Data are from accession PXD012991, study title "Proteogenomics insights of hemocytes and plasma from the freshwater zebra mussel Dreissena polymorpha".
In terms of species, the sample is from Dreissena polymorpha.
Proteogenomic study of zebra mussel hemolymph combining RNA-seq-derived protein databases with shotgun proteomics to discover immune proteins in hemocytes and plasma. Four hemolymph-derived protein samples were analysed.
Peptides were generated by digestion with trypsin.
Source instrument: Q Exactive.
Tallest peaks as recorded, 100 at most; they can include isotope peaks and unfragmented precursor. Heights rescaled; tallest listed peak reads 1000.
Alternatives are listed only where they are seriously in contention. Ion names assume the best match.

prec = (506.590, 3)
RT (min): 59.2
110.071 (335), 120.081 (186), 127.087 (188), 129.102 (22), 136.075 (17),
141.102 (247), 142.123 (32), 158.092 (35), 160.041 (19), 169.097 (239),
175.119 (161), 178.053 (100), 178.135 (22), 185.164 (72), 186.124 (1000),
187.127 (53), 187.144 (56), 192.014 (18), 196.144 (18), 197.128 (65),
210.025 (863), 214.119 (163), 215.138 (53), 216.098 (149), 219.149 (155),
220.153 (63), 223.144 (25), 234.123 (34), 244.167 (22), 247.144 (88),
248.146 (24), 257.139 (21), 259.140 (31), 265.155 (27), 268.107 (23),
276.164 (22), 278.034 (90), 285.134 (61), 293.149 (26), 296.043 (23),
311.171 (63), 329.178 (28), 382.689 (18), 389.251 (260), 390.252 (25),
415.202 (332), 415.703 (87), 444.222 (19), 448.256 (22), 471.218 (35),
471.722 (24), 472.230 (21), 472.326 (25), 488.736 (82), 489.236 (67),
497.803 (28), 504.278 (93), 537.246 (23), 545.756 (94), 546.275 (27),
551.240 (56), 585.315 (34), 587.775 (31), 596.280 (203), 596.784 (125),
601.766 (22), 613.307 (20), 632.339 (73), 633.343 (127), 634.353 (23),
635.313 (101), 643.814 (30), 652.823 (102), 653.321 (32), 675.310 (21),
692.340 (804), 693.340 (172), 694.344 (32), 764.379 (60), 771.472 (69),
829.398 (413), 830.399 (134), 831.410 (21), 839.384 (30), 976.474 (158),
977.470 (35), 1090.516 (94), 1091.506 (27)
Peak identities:
110.071 immonium H
120.081 immonium F
158.092 y1-NH3
175.119 y1
186.124 a2
187.127 a2 13C
187.144 LT-CO internal
197.128 LT-H2O internal
214.119 b2
215.138 LT internal
216.098 TN internal
257.139 FH-CO internal
259.140 y2-NH3
276.164 y2
285.134 FH internal
389.251 y3
390.252 y3 13C
415.202 y7 2+
415.703 y7 2+ 13C
488.736 y8 2+
489.236 y8 2+ 13C
504.278 y4
537.246 y9-NH3 2+
545.756 y9 2+
587.775 y10-NH3 2+
596.280 y10 2+
596.784 y10 2+ 13C
635.313 y5
643.814 y11-H2O 2+
652.823 y11 2+
653.321 y11 2+ 13C
675.310 y6-NH3
692.340 y6
693.340 y6 13C
694.344 y6 13C2
829.398 y7
830.399 y7 13C
976.474 y8
977.470 y8 13C
1090.516 y9
Best match: NVLTNFHGMDLTR
Estimated confidence: 0.99
Elemental formula: C65H104N20O20S | Monoisotopic mass: 1516.7456 Da | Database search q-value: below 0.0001 | Protein: Small ribosomal subunit protein eS1 (DPMN_115966, A0A9D4KNV9) | Protein positions: 95-107 | Precursor neutral mass: 1516.748 Da | Order not shown by the fragments: N1-V2